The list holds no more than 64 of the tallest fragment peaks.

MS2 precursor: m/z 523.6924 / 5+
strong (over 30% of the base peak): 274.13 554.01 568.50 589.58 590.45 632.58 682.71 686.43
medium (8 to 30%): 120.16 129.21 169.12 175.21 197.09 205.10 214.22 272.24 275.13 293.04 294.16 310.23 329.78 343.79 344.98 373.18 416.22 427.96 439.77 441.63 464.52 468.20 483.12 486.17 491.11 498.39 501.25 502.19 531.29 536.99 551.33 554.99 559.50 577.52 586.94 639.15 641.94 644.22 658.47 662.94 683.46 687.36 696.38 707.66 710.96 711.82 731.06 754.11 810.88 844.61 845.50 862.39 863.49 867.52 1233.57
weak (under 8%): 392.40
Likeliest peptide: IAHAHGVPVLLDGAQSAVHRPVDVR (prob. 98%)
Formula: C115H188N38O32
Intensity explained: 29%
Bonds covered: 10 of 24
Order not shown by the fragments: I1-A4, H5-V7, V9-L10, G13-A14, S16-D23
Ions assigned:
m/z 175.21: y(1)
m/z 197.09: b(4)++
m/z 274.13: y(2)
m/z 294.16: a(3) or b(6)++
m/z 343.79: b(7)++
m/z 392.40: b(8)++
m/z 439.77: y(7)++ or y(12)-H2O+++
m/z 498.39: b(10)++
m/z 568.50: y(10)++
m/z 632.58: y(11)++
m/z 686.43: b(7)
m/z 687.36: b(7) isotope
m/z 696.38: y(13)++
m/z 754.11: y(14)++

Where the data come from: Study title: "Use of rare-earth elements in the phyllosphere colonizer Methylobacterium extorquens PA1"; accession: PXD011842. The material is from Methylorubrum extorquens PA1. Recorded for this sample: strain: PA1; material: bacterial cells. The peptides result from digestion with trypsin. The spectra come from Orbitrap Fusion, and fragmentation was by HCD. Fragment masses are of low resolution, good to about 0.5 m/z.